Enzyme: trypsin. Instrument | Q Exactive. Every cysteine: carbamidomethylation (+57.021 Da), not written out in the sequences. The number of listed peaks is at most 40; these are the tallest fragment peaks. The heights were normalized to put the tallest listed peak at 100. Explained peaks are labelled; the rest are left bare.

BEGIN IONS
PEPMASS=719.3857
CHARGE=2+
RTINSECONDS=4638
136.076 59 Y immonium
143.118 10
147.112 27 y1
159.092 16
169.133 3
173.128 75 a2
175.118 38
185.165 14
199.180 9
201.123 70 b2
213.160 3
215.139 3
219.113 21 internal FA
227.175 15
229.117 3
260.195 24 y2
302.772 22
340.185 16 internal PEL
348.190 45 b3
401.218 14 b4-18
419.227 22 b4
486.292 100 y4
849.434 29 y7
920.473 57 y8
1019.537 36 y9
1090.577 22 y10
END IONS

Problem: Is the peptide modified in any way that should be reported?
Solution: No, none.

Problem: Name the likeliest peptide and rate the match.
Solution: SLFAVAEAYPELK
Assignment confidence: 99%

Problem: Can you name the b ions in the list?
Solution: b2, b3 and b4.

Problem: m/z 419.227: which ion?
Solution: What appears at m/z 419.227 is b4, namely the first 4 residues (SLFA), charge 1+.

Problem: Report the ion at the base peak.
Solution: mz=486.292; ion=y4; description=the last 4 residues (PELK), charge 1+

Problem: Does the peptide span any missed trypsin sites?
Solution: Zero.